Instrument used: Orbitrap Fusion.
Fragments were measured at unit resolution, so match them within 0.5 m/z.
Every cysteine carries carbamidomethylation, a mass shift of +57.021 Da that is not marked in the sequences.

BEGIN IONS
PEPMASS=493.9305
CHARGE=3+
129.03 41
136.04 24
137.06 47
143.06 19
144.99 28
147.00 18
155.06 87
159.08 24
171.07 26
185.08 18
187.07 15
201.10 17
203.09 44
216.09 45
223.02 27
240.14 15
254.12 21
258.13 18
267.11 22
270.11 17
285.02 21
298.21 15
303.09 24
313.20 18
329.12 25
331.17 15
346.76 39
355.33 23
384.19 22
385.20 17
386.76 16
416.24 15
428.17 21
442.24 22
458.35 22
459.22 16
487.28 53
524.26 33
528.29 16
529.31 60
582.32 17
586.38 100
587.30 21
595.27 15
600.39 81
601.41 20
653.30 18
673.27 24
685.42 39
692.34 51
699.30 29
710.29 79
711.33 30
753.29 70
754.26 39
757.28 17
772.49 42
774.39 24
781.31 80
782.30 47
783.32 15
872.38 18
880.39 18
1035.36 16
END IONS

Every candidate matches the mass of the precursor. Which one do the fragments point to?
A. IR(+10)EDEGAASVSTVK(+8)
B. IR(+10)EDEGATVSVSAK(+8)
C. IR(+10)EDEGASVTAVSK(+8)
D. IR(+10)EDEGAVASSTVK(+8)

D. b and y ions matched to peaks: 10 for A, 9 for B, 9 for C and 12 for D.

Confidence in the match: 0.99
Marked peaks: y1 = 155.06 | y2 = 254.12 | y3 = 355.33 | y4 = 442.24 | y5 = 529.31 | y6 = 600.39 | y7 = 699.30 | b4 = 524.26 | b5 = 653.30 | b6 = 710.29 | b7 = 781.31 | b8 = 880.39 | y1-H2O = 137.06 | y6-H2O = 582.32 | y6 isotope = 601.41 | b6 isotope = 711.33 | b7 isotope = 782.30